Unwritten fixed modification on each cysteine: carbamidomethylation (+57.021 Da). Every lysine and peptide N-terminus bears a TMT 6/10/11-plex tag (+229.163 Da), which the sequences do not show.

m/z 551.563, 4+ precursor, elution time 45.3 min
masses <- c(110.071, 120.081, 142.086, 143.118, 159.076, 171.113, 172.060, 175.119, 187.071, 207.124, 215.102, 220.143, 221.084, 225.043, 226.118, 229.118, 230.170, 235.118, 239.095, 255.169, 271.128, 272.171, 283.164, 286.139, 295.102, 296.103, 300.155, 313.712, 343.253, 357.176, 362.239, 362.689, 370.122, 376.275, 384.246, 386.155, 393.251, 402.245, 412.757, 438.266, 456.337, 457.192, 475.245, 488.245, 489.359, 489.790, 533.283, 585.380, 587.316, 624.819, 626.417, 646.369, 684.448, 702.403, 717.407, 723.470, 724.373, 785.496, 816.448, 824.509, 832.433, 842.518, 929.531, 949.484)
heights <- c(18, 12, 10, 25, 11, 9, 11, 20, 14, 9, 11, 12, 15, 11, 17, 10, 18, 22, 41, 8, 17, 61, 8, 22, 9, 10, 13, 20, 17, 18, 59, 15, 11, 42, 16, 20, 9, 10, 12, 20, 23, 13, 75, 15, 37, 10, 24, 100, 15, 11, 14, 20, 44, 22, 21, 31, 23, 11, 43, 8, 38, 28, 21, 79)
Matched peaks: y1 (175.119), y2 (272.171), y4 (488.245), y5 (587.316), y6 (724.373), y6(2+) (362.689), y8 (949.484), y8(2+) (475.245), y11(2+) (624.819), b1 (343.253), b2 (456.337), b3 (585.380), b4 (684.448), b5 (785.496), b6 (842.518), b6-H2O (824.509), internal GID (286.139), internal IDA (300.155), internal GIDA (357.176), imm. H (110.071), intact tag (230.170)
What it could be:
1) LLEVTGIDAIPQHVSEPR, 99%
Mods: only the fixed ones
Theoretical neutral mass: 2202.2211 Da
Explained intensity: 44%
Cleavages seen: 13 of 17
Protein's organism: Oceanidesulfovibrio marinus
Precursor neutral mass: 2202.223 Da
Order taken from the database: D8-I10, P11-Q12, S15-E16

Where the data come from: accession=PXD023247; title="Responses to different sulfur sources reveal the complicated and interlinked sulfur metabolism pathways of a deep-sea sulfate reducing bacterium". Sample: Oceanidesulfovibrio marinus. Recorded for this sample: run type: fraction series; strain: CS1; material: cells. Enzymatic digestion was performed using trypsin. Mass spectrometer Q Exactive Plus, fragmentation HCD.